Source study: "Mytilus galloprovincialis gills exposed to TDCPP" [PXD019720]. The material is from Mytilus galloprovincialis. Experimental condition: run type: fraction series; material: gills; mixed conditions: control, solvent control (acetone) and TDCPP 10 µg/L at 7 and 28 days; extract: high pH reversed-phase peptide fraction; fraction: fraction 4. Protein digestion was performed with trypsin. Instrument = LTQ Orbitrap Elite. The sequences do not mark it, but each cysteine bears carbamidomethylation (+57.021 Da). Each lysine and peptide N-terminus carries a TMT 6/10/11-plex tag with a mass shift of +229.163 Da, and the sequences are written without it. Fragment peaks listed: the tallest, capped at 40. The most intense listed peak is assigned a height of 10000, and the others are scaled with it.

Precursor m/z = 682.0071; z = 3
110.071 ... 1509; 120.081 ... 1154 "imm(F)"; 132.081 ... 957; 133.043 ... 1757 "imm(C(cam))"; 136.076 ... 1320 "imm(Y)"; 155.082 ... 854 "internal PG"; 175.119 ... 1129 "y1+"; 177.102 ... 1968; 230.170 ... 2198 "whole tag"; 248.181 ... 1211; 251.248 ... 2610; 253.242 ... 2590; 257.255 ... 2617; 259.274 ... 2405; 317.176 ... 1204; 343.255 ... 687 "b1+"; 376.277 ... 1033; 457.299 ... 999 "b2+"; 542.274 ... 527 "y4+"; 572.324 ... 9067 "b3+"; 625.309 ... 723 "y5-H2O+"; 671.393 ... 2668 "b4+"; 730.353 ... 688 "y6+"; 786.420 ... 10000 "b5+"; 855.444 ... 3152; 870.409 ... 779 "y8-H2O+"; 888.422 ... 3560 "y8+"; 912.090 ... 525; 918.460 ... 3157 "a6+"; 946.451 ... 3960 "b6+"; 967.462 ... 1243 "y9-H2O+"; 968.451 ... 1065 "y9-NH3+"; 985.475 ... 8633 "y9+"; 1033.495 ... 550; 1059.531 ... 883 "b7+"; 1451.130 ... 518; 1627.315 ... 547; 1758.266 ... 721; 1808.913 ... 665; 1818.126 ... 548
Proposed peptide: INDVDCLPGTSTFGYR
Reliability: 99%
Competing matches: none
Chemical formula: C86[13C]4H139N22[15N]O29S; Calculated monoisotopic mass: 2042.9934 Da; Precursor error: +3.0 ppm; Share of listed intensity explained: 69%; Cleavages seen: 11 of 15; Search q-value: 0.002; Source protein: NADH dehydrogenase (Ubiquinone) 1 beta subcomplex subunit 2 (MGAL_10B053600, A0A8B6FUE6); Residues whose order the peaks leave open: G9-T10, S11-T12, F13-Y15